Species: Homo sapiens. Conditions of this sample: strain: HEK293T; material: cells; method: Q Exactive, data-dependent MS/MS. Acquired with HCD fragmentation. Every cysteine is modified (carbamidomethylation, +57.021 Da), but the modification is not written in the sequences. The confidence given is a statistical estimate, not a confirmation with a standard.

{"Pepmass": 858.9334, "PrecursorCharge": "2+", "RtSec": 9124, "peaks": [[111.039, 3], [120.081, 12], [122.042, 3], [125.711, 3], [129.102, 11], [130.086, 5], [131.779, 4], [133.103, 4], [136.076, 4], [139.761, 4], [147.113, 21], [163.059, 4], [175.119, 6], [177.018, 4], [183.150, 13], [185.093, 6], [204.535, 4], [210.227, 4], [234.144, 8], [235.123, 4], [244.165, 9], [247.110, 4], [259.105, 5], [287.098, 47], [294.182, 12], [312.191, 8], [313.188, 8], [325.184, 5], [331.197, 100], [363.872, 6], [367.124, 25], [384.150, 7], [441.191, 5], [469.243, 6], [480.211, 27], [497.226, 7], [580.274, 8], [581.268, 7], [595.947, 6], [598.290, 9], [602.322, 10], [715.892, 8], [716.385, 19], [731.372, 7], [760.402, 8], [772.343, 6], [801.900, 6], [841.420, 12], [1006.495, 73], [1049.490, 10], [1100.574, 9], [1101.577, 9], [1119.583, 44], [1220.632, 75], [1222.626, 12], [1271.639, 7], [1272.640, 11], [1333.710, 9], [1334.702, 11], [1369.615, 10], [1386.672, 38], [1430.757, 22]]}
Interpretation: N[Deamidated]GNPITIFQERDPSK
Confidence: 0.70
Also possible: NGN[Deamidated]PITIFQERDPSK, 0.30
Source protein: Glyceraldehyde-3-phosphate dehydrogenase (GAPDH, P04406)
Position in protein: 70-84
Explained peaks, assuming the first: 147.113 (y(1)), 234.144 (y(2)), 331.197 (y(3)), 602.322 (y(5)), 731.372 (y(6)), 1006.495 (y(8)), 1119.583 (y(9)), 1220.632 (y(10)), 1333.710 (y(11)), 1430.757 (y(12)), 715.892 (y(12)^2+), 287.098 (b(3)), 384.150 (b(4)), 497.226 (b(5)), 598.290 (b(6)), 1271.639 (b(11)), 1386.672 (b(12)), 129.102 (y(1)-H2O), 130.086 (y(1)-NH3), 313.188 (y(3)-H2O), 1101.577 (y(9)-H2O), 367.124 (b(4)-NH3), 480.211 (b(5)-NH3), 580.274 (b(6)-H2O), 581.268 (b(6)-NH3), 841.420 (b(8)-NH3), 1369.615 (b(12)-NH3), 259.105 (a(3)), 469.243 (a(5)), 185.093 (internal PS), 294.182 (internal PIT-H2O), 312.191 (internal PIT), 120.081 (imm. F), 1334.702 (y(11) M+1)